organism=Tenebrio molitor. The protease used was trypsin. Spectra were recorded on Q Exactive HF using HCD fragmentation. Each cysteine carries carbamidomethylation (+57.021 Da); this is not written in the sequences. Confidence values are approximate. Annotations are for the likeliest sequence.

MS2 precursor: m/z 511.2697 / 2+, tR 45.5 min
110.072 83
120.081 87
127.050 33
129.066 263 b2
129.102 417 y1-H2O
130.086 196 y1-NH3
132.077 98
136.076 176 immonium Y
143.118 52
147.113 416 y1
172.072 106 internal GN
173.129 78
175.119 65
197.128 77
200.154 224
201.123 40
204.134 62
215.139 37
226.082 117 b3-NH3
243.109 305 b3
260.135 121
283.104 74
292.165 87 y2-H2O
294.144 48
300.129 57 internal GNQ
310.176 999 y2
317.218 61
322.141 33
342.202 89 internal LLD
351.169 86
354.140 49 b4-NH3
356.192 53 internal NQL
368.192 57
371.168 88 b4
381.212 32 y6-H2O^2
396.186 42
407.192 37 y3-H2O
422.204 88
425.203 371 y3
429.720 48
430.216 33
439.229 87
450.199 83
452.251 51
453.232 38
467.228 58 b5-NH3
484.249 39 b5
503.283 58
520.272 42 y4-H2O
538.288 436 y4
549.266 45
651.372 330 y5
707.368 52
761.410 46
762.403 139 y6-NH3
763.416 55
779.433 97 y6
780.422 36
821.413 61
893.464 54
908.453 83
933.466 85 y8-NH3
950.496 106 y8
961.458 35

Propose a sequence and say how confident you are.
* AGNQLLDYK, probability 0.99

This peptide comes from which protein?
Catalase core domain-containing protein (GEV33_012579, A0A8J6H8U8), residues 6 to 14.

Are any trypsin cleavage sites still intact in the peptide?
It has none.

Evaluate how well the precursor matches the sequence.
The calculated m/z equals 511.2693; accordingly, the error equals +0.8 ppm.